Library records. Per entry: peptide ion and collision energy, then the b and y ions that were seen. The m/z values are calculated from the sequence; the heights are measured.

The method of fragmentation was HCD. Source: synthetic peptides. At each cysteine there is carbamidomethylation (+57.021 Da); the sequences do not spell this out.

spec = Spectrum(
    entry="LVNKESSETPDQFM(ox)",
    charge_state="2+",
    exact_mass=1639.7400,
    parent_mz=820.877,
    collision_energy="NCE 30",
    mz=[166.053,213.160,313.122,327.203,441.180,455.298,556.207,584.340,600.791,653.260,664.820,671.372,738.354,754.308,887.447,988.495,1200.574,1314.552,1328.633,1428.595,1475.701],
    intensity=[57,16,81,8,8,8,5,18,4,100,5,15,3,34,20,41,10,3,17,5,6],
    ann=["y1","b2","y2","b3","y3","b4","y4","b5","b11 2+","y5","b12 2+","b6","b13 2+","y6","b8","b9","b11","y11","b12","y12","b13"]
)

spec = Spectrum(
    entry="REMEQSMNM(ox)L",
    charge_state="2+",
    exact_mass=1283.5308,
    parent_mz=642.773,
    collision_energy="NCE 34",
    mz=[132.102,279.137,286.151,337.650,381.166,393.180,417.191,503.708,524.221,546.234,577.225,674.293,761.325,892.365,1006.408,1153.443],
    intensity=[7,33,9,2,8,14,15,5,2,48,21,71,80,72,100,7],
    ann=["y1","y2","b2","b5 2+","b6 2+","y3","b3","b8 2+","y4","b4","b9 2+","b5","b6","b7","b8","b9"]
)

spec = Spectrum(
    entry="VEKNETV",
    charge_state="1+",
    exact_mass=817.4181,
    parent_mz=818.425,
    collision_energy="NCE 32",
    mz=[229.118,357.213,471.256,590.314,600.299,701.346,719.357],
    intensity=[18,24,97,100,76,55,20],
    ann=["b2","b3","b4","y5","b5","b6","y6"]
)

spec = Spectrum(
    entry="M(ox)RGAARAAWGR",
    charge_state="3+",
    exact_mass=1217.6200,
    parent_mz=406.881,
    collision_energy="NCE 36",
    mz=[175.119,232.140,245.132,330.174,394.220,418.220,429.738,432.202,458.249,489.257,503.239,560.294],
    intensity=[45,19,3,2,11,46,15,5,100,43,3,46],
    ann=["y1","y2","y4 2+","b6 2+","y7 2+","y3","y8 2+","b4","y9 2+","y4","b5","y5"]
)

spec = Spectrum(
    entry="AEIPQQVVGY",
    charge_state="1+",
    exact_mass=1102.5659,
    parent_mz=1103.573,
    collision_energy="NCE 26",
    mz=[314.171,338.171,539.282,565.298,667.341,766.409,790.409,865.478,903.493,922.499],
    intensity=[2,2,3,8,17,52,100,38,11,11],
    ann=["b3","y3","b5","y5","b6","b7","y7","b8","y8","b9"]
)

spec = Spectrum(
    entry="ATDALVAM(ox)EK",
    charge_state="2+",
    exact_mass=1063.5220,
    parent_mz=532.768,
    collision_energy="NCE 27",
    mz=[147.113,173.092,276.155,288.119,353.694,359.156,423.191,446.726,472.240,494.228,497.250,571.309,593.296,706.380,777.417,892.444,993.492],
    intensity=[3,37,4,39,3,40,15,1,20,67,6,6,100,59,31,71,3],
    ann=["y1","b2","y2","b3","y6 2+","b4","y3","y8 2+","b5","y4","y9 2+","b6","y5","y6","y7","y8","y9"]
)

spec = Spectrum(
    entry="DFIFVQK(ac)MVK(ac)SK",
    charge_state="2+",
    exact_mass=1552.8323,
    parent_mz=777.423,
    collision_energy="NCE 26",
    mz=[147.113,234.145,263.103,376.187,404.250,466.765,503.319,516.299,523.255,589.834,622.324,634.359,646.376,750.382,804.465,920.488,932.523,1031.592,1051.528,1150.597,1178.660,1291.744],
    intensity=[8,42,87,78,51,9,24,9,36,24,17,32,17,3,48,11,91,81,9,8,100,8],
    ann=["y1","y2","b2","b3","y3","y7 2+","y4","y8 2+","b4","y9 2+","b5","y5","y10 2+","b6","y6","b7","y7","y8","b8","b9","y9","y10"]
)

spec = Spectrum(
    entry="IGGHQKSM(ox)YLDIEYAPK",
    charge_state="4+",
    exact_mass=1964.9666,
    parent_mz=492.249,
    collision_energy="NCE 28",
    mz=[147.113,239.637,244.166,315.203,360.700,365.193,416.201,428.211,478.266,493.252,509.742,566.284,607.309,618.301,621.347,623.798,680.340,720.393,744.861,835.420,855.414,1018.477,1246.589],
    intensity=[7,5,69,19,1,4,5,2,50,5,12,11,25,2,2,100,17,3,4,7,2,1,2],
    ann=["y1","y4 2+","y2","y3","y6 2+","b4","b11 3+","b8 2+","y4","b5","b9 2+","b10 2+","y5","y16 3+","b6","b11 2+","b12 2+","y6","b13 2+","y7","b8","b9","b11"]
)

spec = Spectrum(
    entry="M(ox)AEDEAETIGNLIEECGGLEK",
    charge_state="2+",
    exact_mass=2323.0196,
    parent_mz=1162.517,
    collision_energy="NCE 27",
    mz=[147.113,219.080,276.155,348.122,389.239,446.261,463.149,503.282,592.192,663.229,663.313,792.272,792.356,893.319,921.398,1006.403,1034.482,1053.481,1063.425,1147.566,1177.468,1261.609,1290.552,1318.631,1403.636,1431.715,1532.762,1661.805,1732.842,1861.885,1976.912],
    intensity=[2,11,4,13,2,3,13,12,15,9,14,8,10,14,40,9,22,2,3,13,2,15,9,100,2,25,28,16,11,3,2],
    ann=["y1","b2","y2","b3","y3","y4","b4","y5","b5","b6","y6","b7","y7","b8","y8","b9","y9","y19 2+","b10","y10","b11","y11","b12","y12","b13","y13","y14","y15","y16","y17","y18"]
)

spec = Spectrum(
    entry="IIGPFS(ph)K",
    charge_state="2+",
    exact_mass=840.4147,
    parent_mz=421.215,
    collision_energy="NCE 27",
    mz=[147.113,227.175,284.197,314.111,558.232,615.254,728.338],
    intensity=[42,52,8,5,7,100,27],
    ann=["y1","b2","b3","y2","y4","y5","y6"]
)